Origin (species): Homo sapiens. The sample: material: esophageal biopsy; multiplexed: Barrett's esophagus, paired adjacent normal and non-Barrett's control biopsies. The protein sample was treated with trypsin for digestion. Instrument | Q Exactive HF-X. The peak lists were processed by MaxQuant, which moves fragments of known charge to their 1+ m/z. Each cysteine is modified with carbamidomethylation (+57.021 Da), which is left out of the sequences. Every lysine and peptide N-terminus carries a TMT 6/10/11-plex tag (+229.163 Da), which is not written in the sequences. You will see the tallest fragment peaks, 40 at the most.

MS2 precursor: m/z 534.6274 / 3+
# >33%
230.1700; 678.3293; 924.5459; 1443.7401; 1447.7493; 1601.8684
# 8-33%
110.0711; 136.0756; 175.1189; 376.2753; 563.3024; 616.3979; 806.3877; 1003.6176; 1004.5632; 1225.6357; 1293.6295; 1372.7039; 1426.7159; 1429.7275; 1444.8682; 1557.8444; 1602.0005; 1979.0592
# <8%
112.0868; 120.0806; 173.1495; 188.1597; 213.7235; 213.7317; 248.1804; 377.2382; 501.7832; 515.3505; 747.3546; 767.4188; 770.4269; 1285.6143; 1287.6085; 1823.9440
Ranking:
1. FGEDAGYTKR 99%
Modifications: only the fixed ones
Elemental formula: C66[13C]8H114N16[15N]2O21
Precursor mass error: -0.7 ppm
Matched intensity: 56%
Bond coverage: 5 of 9
Protein: Ubiquitin thioesterase OTU1 (YOD1, Q5VVQ6)
Location: 249-258
Residues the ladder does not order: G2-E3, A5-G6, Y7-K9
Labelled peaks:
m/z 1601.8684: p
m/z 924.5459: y6
m/z 230.1700: cleaved tag
m/z 678.3293: b4
m/z 175.1189: y1
m/z 136.0756: Imm-Y
m/z 1225.6357: y9
m/z 806.3877: b6
m/z 616.3979: y3-NH3
m/z 563.3024: b3
m/z 120.0806: Imm-F
m/z 377.2382: b1
m/z 515.3505: y2-NH3
m/z 112.0868: Imm-R-NH3